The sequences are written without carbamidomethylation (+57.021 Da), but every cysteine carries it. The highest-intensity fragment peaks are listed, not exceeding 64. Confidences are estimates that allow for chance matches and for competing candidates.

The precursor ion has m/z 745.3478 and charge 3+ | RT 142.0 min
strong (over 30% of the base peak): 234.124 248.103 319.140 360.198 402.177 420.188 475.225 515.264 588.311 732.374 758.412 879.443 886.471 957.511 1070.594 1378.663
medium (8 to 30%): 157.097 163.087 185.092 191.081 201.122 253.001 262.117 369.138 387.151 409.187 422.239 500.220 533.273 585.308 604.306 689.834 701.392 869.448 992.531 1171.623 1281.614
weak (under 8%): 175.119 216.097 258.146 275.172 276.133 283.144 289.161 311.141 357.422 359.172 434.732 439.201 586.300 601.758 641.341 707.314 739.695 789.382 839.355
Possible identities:
* NFFTGGTMPSSDLFFYFQK 0.99
Modifications: none; Formula: C107H144N22O29S; Precursor error: +1.1 ppm; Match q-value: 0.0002; From protein: (S)-coclaurine-N-methyltransferase (NEMVEDRAFT_v1g237881, A7RFL5); Measured neutral mass: 2233.022 Da; Residues whose order the peaks leave open: N1-F2, T4-M8, S10-D12, Q18-K19
Peak annotations:
879.443  y6
234.124  a2
732.374  y5
1378.663  y11
585.308  y4
422.239  y3
409.187  b3
387.151  int PSSD
689.834  y11++
262.117  b2
992.531  y7
1281.614  y10
707.314  b7-H2O
216.097  int TGG
258.146  y2-NH3
839.355  b8-NH3
439.201  int YFQ
275.172  y2

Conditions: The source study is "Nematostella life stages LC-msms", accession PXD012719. This sample is of Nematostella vectensis origin. Proteolysis was carried out with trypsin. MS instrument: Q Exactive | fragmentation: HCD.